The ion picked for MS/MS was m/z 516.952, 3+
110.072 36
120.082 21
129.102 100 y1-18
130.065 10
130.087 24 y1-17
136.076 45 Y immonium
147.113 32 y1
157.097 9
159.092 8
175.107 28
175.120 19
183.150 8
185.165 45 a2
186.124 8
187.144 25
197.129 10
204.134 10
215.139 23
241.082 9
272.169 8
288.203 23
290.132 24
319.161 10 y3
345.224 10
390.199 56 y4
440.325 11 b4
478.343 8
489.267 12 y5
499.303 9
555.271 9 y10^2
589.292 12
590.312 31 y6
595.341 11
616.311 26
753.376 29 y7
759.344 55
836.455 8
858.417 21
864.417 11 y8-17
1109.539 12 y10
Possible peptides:
1. LVKVPMQYTVAGDK, secure
Formula: C70H117N17O20S
Matched intensity: 49%
Bond coverage: 7 of 13
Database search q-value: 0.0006
Source protein: Polyisoprenoid-binding protein (F7218_01010, A0A0L0QDQ7)
Measured neutral mass: 1547.834 Da

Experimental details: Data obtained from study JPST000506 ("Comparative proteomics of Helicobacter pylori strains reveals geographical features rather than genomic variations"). The sample: organism: Helicobacter pylori. Protein digestion was performed with trypsin.